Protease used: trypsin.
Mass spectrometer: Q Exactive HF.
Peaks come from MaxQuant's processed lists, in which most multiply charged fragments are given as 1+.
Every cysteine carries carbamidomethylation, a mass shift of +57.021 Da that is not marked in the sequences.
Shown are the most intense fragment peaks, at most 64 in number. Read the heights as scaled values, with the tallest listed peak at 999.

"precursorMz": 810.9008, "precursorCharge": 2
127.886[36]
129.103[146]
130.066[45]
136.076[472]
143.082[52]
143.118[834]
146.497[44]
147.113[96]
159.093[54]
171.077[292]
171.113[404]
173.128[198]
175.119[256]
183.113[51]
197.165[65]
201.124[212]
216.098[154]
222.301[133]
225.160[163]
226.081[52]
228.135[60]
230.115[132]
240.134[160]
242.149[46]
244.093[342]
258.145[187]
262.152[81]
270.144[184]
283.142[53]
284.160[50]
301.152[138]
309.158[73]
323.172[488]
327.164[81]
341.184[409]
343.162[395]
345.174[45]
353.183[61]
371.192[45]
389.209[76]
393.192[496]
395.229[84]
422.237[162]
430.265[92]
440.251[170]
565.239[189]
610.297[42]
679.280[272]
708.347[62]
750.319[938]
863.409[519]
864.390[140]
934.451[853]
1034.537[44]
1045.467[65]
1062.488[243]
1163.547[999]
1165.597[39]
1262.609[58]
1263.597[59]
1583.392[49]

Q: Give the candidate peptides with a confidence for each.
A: GISTVTQAIANGDMSR (confident)

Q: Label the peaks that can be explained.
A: a2 = 143.118, b2 = 171.113, internal IS-28 = 173.128, y1 = 175.119, internal IS-18 = 183.113, internal IS = 201.124, internal TQ = 230.115, b3-18 = 240.134, b3 = 258.145, y2 = 262.152, internal TQA-18 = 283.142, internal TQA = 301.152, b4-18 = 341.184, y3 = 393.192, b5-18 = 440.251, y5 = 565.239, y6 = 679.280, y7 = 750.319, y8 = 863.409, y9 = 934.451, y10-17 = 1045.467, y10 = 1062.488, y11 = 1163.547, y12 = 1262.609